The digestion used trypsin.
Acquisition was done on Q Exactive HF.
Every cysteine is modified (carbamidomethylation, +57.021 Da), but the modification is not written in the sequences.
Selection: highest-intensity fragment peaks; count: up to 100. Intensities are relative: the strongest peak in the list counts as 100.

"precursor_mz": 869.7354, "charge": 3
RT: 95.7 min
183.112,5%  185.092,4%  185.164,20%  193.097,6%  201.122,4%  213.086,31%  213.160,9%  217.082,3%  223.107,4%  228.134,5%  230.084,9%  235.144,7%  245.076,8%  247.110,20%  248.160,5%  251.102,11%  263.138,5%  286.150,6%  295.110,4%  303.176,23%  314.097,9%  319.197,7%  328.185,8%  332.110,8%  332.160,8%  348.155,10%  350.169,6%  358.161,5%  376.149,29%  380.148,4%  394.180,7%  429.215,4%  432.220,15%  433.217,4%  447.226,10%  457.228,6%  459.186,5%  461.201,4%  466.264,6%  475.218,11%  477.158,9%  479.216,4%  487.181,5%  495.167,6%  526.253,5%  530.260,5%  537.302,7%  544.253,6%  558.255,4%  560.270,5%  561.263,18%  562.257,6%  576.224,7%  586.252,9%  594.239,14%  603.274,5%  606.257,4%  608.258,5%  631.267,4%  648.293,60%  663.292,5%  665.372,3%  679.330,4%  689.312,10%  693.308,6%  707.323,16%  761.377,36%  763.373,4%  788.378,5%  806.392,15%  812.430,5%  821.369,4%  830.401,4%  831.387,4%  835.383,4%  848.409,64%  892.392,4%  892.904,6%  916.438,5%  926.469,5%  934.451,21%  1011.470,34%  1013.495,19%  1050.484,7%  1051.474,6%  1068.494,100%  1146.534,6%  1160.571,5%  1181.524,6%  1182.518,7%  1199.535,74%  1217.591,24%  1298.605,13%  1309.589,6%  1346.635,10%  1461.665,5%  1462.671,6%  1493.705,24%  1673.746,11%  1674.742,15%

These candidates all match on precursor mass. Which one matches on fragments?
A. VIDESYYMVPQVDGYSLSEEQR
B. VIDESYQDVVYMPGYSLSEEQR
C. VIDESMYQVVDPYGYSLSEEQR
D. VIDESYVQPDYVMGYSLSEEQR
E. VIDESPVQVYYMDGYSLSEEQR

D fits best. Matches (b and y ions) = 13 for A, 14 for B, 12 for C, 20 for D and 12 for E.

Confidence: near certain
Peak identities: 1068.494 y9 | 1199.535 y10 | 848.409 y7 | 648.293 y5 | 761.377 y6 | 1011.470 y8 | 213.086 internal PD | 376.149 internal PDY | 303.176 y2 | 934.451 b8 | 185.164 a2 | 1013.495 b9-H2O | 561.263 y4 | 707.323 b6 | 432.220 y3 | 806.392 b7 | 1674.742 y14 M+1 | 1298.605 y11 | 475.218 internal PDYV | 1673.746 y14 | 251.102 internal SY | 689.312 b6-H2O | 213.160 b2 | 314.097 internal DES-H2O | 245.076 internal DE | 332.110 internal DES | 328.185 b3 | 332.160 internal SYV-H2O | 235.144 internal YV-CO | 1050.484 y9-H2O | 1182.518 y10-H2O M+1 | 457.228 b4 | 1309.589 b11 | 1181.524 y10-H2O | 1051.474 y9-NH3 | 1146.534 b10 | 350.169 internal SYV | 1462.671 y12 M+1 | 286.150 y2-NH3 | 263.138 internal YV | 358.161 internal IDE | 1461.665 y12 | 526.253 b5-H2O | 228.134 internal VQ | 183.112 internal SL-H2O | 916.438 b8-H2O | 788.378 b7-H2O | 830.401 y7-H2O | 201.122 internal SL | 606.257 internal PDYVM | 679.330 a6 | 631.267 y5-NH3 | 831.387 y7-NH3 | 223.107 internal SY-CO | 479.216 internal ESYV | 185.092 internal PD-CO | 892.392 y15-H2O(2+) | 380.148 internal ESY | 217.082 internal ES
Probably mixed in: VM(ox)FEGFSNFQAFATK, 2+, precursor 870.41. Ions: 247.110 b2 | 248.160 y2 | 319.197 y3 | 394.180 b3 | 466.264 y4 | 537.302 y5 | 812.430 y7 | 926.469 y8 | 1160.571 y10 | 1217.591 y11 | 1346.635 y12 | 1493.705 y13